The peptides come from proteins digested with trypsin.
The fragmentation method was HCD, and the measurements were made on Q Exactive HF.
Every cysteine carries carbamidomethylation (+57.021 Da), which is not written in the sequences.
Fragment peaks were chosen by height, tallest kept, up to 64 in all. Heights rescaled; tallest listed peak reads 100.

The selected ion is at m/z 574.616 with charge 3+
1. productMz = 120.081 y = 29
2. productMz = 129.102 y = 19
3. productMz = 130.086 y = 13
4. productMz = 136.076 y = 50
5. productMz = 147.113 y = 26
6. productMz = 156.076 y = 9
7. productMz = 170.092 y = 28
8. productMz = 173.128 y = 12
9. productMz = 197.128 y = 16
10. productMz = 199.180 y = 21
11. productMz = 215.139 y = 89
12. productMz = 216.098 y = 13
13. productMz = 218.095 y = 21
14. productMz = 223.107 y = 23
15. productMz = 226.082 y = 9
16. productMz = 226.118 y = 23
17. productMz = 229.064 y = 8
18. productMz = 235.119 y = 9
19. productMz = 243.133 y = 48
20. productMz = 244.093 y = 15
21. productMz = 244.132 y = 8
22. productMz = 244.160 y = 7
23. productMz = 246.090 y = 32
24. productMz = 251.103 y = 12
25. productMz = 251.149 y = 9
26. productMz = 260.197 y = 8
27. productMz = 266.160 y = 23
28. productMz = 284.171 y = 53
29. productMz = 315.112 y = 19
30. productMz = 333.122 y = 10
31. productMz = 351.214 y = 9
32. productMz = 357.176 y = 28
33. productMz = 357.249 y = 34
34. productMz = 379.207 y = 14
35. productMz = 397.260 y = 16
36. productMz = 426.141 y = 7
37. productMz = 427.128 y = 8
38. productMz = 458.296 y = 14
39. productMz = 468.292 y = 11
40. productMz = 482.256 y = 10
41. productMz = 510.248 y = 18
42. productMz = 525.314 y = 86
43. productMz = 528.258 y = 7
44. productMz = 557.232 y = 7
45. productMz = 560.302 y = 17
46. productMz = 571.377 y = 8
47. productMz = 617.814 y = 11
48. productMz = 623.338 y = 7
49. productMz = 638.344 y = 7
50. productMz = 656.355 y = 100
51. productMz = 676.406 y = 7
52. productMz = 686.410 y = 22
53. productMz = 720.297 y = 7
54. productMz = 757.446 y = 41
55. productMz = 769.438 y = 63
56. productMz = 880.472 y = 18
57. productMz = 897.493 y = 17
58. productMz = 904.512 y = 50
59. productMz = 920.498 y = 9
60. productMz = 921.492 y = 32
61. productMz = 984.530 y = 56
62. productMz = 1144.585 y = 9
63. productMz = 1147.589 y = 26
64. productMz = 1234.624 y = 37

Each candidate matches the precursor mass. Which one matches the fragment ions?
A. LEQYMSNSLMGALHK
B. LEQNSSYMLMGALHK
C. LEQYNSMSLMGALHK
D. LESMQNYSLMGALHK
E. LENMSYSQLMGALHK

LENMSYSQLMGALHK, labeled E.

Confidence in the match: 0.99
Assignments:
129.102	y1-H2O
130.086	y1-NH3
136.076	immonium Y
147.113	y1
215.139	a2
216.098	internal-SQ
218.095	internal-NM-CO
223.107	internal-SY-CO
226.082	internal-EN-H2O
243.133	b2
244.093	internal-EN
246.090	internal-NM
251.103	internal-SY
251.149	internal-LH
266.160	y2-H2O
284.171	y2
315.112	internal-NMS-H2O
333.122	internal-NMS
357.176	b3
379.207	internal-GALH
468.292	y4
525.314	y5
617.814	y11++
656.355	y6
720.297	b6-H2O
769.438	y7
880.472	y8-NH3
897.493	y8
984.530	y9
1147.589	y10
1234.624	y11